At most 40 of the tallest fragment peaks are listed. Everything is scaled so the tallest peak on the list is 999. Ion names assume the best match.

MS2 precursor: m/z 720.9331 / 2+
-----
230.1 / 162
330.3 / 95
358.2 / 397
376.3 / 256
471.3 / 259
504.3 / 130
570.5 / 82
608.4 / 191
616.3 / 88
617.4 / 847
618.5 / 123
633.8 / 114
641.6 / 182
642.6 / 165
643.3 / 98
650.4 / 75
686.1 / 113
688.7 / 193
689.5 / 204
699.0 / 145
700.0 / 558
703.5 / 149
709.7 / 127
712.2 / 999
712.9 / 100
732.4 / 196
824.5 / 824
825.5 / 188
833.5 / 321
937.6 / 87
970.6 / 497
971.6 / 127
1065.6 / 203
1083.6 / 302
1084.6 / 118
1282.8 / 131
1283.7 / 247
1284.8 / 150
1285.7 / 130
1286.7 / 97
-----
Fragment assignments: 376.3 -> y1+, 504.3 -> y2+, 617.4 -> y3+, 732.4 -> y4+, 833.5 -> y5+, 970.6 -> y6+, 1083.6 -> y7+, 358.2 -> b1+, 471.3 -> b2+, 608.4 -> b3+, 824.5 -> b5+, 937.6 -> b6+, 1065.6 -> b7+, 330.3 -> a1+, 712.2 -> precursor-H2O++, 618.5 -> y3+ isotope, 825.5 -> b5+ isotope, 971.6 -> y6+ isotope, 1084.6 -> y7+ isotope
Candidates:
1. (tmt)-QLHTDLQK(tmt) - 99%
Formula: C58[13C]8H111N15[15N]2O18
Calculated mass: 1439.8502 Da
Precursor error: +1.0 ppm
Explained intensity: 65%
Cleavages seen: 7 of 7
From protein: Signal-induced proliferation-associated 1-like protein 3 (SIPA1L3, O60292)
Protein positions: 1727-1734
Species: Homo sapiens

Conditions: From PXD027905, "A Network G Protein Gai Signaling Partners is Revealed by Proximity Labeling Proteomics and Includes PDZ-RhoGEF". Biological source: Homo sapiens. Proteins were digested with trypsin. Tandem mass spectra were obtained on Orbitrap Fusion by means of CID fragmentation. Fragment tolerance: 0.5 m/z.